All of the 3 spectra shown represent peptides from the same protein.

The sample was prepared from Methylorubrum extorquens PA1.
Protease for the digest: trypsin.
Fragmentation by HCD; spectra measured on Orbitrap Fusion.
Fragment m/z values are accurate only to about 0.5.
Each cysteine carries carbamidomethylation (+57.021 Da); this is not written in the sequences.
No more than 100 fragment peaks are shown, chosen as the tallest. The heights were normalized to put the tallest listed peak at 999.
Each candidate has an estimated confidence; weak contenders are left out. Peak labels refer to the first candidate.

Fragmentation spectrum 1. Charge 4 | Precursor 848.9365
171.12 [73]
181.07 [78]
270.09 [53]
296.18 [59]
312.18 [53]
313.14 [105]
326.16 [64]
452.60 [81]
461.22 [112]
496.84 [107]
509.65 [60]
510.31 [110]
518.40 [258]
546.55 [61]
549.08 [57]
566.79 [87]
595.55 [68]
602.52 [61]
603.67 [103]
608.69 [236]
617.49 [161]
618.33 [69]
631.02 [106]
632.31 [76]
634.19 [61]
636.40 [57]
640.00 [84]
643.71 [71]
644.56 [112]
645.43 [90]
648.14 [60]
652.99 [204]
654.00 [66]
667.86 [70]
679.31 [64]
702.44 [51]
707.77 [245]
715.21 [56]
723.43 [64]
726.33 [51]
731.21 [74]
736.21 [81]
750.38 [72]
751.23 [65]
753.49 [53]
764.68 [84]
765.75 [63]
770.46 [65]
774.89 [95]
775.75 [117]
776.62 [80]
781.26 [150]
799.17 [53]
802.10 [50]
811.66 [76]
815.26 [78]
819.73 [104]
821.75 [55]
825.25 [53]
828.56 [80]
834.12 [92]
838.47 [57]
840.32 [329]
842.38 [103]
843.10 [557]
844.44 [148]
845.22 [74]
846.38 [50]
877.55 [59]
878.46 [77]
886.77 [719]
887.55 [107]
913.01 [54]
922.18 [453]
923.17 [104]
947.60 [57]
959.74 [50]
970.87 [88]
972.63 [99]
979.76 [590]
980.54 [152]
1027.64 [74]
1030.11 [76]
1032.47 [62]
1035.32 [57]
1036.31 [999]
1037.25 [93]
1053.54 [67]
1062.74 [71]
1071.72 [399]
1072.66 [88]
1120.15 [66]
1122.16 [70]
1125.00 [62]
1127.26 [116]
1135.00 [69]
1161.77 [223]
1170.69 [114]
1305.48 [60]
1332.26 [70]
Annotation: 602.52 [y(5)] | 843.10 [y(15)++] | 886.77 [y(16)++] | 922.18 [y(17)++] | 979.76 [y(18)++] | 1036.31 [y(19)++] | 1071.72 [y(20)++] | 1122.16 [y(21)++] | 1170.69 [y(22)++] | 313.14 [b(3)] | 838.47 [b(8)] | 1053.54 [b(10)] | 1161.77 [y(22)-H2O++] | 296.18 [b(3)-NH3] | 679.31 [b(6)-NH3] | 750.38 [b(7)-NH3] | 844.44 [precursor-H2O++++]
Candidate: QIAM(ox)HVAATNPTALDASGVDQAVVERESNILR [confident, 98%]

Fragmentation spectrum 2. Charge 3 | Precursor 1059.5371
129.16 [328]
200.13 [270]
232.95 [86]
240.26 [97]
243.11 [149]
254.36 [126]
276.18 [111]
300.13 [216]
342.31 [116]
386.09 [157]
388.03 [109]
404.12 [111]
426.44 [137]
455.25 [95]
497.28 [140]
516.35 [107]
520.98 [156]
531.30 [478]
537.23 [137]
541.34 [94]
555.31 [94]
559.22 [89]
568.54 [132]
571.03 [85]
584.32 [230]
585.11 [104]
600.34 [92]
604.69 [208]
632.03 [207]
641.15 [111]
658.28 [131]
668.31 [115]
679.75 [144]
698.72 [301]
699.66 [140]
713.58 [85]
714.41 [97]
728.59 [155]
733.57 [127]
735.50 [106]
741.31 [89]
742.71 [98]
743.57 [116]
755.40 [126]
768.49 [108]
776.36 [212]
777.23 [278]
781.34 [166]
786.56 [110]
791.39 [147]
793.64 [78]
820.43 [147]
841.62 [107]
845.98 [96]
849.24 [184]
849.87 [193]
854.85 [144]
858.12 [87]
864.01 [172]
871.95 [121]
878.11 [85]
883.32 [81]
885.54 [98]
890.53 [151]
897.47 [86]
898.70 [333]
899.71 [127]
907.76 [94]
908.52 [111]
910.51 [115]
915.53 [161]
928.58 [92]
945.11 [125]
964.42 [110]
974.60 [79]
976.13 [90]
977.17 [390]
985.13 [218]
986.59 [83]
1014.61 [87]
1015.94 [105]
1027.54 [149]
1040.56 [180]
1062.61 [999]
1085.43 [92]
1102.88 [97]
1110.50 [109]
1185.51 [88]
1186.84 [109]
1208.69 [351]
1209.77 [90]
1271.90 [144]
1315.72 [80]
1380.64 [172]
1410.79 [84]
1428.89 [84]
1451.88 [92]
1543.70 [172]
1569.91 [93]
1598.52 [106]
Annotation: 276.18 [y(2)] | 404.12 [y(3)] | 733.57 [y(6)] | 820.43 [y(7)] | 964.42 [y(9)] | 531.30 [y(10)++] | 1208.69 [y(11)] | 1380.64 [y(13)] | 1451.88 [y(14)] | 584.32 [b(6)] | 1027.54 [b(10)] | 1185.51 [b(12)] | 714.41 [b(14)++] | 898.70 [b(18)++] | 985.13 [b(20)++] | 129.16 [y(1)-H2O] | 793.64 [b(8)-H2O] | 1410.79 [b(14)-NH3] | 1209.77 [y(11) iso1]
Candidate: EAAKLALNTDGTLEGLQAATFPGSSETVQEK [confident, 99%]

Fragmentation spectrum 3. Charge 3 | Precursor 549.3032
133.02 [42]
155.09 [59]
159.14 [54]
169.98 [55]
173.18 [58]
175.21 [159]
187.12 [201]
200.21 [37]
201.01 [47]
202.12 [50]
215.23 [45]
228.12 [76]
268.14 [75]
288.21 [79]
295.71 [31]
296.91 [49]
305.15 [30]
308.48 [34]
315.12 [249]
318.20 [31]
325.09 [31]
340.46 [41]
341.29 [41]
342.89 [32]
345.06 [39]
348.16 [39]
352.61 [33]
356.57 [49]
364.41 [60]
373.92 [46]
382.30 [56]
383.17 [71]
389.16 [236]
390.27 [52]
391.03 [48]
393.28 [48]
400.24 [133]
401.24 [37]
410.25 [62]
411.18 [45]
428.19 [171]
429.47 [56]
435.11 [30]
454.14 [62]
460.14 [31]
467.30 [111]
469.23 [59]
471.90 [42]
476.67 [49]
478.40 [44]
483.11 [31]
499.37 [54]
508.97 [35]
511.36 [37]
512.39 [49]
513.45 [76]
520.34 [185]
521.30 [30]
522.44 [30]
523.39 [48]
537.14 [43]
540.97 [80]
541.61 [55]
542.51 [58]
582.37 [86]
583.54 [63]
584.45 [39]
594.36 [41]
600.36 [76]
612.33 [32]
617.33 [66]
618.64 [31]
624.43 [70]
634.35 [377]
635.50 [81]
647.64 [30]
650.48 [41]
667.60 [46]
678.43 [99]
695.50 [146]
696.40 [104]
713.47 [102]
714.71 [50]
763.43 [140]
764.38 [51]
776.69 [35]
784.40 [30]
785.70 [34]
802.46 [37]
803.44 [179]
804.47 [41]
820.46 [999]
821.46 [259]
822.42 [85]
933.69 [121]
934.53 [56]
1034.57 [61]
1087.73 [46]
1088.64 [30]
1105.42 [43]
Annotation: 175.21 [y(1)] | 288.21 [y(2)] | 389.16 [y(3)] | 520.34 [y(4)] | 634.35 [y(5)] | 763.43 [y(6)] | 820.46 [y(7)] | 467.30 [y(8)++] | 1034.57 [y(9)] | 315.12 [b(3)] | 428.19 [b(4)] | 612.33 [b(6)] | 713.47 [b(7)] | 803.44 [y(7)-NH3] | 410.25 [b(4)-H2O] | 523.39 [b(5)-H2O] | 594.36 [b(6)-H2O] | 695.50 [b(7)-H2O] | 173.18 [a(2)] | 400.24 [a(4)] | 390.27 [y(3) iso1] | 521.30 [y(4) iso1] | 635.50 [y(5) iso1] | 764.38 [y(6) iso1] | 804.47 [y(7)-NH3 iso1] | 821.46 [y(7) iso1]
Candidate: LSNLIATIGENMTLR [confident, 99%]

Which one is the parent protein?
Elongation factor Ts (tsf, A9W4G4).

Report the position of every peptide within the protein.
EAAKLALNTDGTLEGLQAATFPGSSETVQEK (95-125), LSNLIATIGENMTLR (126-140), QIAMHVAATNPTALDASGVDQAVVERESNILR (188-219).

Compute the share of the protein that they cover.
25% (78 of 306 residues).